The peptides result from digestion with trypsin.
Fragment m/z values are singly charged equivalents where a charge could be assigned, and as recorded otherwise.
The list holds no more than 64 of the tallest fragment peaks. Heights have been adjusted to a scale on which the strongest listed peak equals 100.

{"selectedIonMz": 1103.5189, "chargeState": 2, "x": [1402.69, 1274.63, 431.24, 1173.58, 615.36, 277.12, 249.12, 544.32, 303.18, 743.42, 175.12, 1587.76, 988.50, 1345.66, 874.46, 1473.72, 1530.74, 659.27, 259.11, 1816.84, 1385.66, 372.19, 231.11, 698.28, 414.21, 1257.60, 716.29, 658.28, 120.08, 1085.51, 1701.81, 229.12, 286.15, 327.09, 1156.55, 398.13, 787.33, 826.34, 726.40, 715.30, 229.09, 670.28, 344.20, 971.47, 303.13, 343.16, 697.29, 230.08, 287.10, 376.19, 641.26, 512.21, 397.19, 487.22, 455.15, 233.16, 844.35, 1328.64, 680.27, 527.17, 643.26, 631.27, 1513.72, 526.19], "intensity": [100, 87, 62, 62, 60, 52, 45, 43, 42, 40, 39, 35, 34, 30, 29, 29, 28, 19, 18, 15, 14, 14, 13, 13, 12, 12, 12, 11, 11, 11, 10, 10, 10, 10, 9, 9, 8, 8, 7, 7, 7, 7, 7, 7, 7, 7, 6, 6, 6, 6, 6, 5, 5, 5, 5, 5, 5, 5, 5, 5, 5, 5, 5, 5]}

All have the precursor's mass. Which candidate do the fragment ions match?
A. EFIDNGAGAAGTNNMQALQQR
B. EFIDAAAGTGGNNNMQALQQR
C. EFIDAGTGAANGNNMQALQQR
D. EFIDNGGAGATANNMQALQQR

Result: D, EFIDNGGAGATANNMQALQQR. Totals of matched b and y ions: 14 for A, 11 for B, 11 for C and 18 for D.

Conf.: confident
Peak assignments:
1402.69 → y13
1274.63 → y11
431.24 → y3
1173.58 → y10
615.36 → y5
277.12 → b2
249.12 → a2
544.32 → y4
303.18 → y2
743.42 → y6
175.12 → y1
1587.76 → y16
988.50 → y8
1345.66 → y12
874.46 → y7
1473.72 → y14
1530.74 → y15
659.27 → b6-NH3
259.11 → b2-H2O
1816.84 → y18
1385.66 → y13-NH3
372.19 → b3-H2O
414.21 → y3-NH3
1257.60 → y11-NH3
716.29 → b7-NH3
658.28 → b6-H2O
120.08 → imm F
1085.51 → y9-NH3
1701.81 → y17
229.12 → internal ID
286.15 → y2-NH3
1156.55 → y10-NH3
787.33 → b8-NH3
715.30 → b7-H2O
229.09 → internal NN
971.47 → y8-NH3
343.16 → internal IDN
230.08 → internal DN
287.10 → internal DNG
376.19 → internal FID
487.22 → b4-H2O
844.35 → b9-NH3
1328.64 → y12-NH3
1513.72 → y15-NH3